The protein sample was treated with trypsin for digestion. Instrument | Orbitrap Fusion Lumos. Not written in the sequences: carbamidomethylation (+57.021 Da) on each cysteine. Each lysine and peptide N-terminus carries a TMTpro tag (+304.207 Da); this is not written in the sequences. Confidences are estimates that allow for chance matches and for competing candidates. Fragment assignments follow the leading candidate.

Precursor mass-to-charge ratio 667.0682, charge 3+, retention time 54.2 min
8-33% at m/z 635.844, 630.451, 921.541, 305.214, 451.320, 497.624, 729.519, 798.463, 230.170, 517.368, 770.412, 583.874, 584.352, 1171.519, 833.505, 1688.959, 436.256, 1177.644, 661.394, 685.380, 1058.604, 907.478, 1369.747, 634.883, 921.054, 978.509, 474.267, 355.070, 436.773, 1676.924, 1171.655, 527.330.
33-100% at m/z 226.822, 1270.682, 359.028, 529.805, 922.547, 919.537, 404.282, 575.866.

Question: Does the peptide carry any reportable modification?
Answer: No reportable modification.

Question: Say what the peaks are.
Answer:
  305.214 intact tag
  404.282 b1
  436.773 y5^2
  517.368 b2
  529.805 y7^2
  630.451 b3
  635.844 y9^2
  661.394 prec-NH3^3
  685.380 y10^2
  729.519 b4
  798.463 y12^2
  1058.604 y7
  1270.682 y9
  1369.747 y10

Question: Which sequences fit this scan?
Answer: VIIVPDGEHAGKR [near certain]
Further peaks fit a co-eluting peptide: YHIKPENVVAHADIAPQR (4+, m/z 667.38): y5 584.352, y7 770.412, y8 907.478, y9 978.509